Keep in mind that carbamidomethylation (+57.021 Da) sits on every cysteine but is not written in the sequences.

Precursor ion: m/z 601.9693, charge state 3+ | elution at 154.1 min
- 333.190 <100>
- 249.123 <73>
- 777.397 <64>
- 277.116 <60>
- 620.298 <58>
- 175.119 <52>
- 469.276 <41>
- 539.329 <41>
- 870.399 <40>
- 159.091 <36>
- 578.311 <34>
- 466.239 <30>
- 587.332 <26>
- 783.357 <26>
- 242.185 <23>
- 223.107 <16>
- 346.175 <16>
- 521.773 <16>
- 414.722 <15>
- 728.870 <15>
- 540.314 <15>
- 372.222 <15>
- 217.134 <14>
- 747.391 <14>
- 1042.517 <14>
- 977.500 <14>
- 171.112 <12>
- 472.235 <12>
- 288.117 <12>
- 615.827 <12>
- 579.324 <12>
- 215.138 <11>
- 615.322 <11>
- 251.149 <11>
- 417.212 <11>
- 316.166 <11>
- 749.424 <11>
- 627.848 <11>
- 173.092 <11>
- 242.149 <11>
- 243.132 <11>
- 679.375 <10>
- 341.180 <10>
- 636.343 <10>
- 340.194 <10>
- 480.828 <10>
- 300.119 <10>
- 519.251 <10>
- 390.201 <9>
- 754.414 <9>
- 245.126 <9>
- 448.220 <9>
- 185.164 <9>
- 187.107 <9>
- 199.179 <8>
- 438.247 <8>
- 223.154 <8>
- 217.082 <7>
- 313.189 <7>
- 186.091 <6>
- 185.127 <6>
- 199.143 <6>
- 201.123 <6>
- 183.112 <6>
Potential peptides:
1. FELKPFTASYTADWK | 0.99
Mods: none; Chemical formula: C87H122N18O24; Calculated monoisotopic mass: 1802.8879 Da; Mass error: -1.0 ppm; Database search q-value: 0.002; Source protein: Dehydrogenase (PA0943, Q9I515); Protein positions: 19-33; Neutral mass: 1802.886 Da; Residues whose order the peaks leave open: F1-E2, K4-A8, W14-K15
Explained peaks:
159.091,imm W
249.123,a2
277.116,b2
288.117,internal-TAD
316.166,y2-NH3
333.190,y2
346.175,internal-PFT
390.201,b3
417.212,internal-PFTA
448.220,y3
472.235,y12+++
519.251,y4
620.298,y5
783.357,y6
870.399,y7

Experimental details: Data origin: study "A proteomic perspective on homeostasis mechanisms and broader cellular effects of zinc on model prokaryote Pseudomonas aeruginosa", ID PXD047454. Material from Pseudomonas aeruginosa PAO1 was analysed. Experimental condition: material: cells; medium: M9 minimal medium; time: 16 h (mid-log phase). Digestion enzyme: trypsin. Instrument | Q Exactive.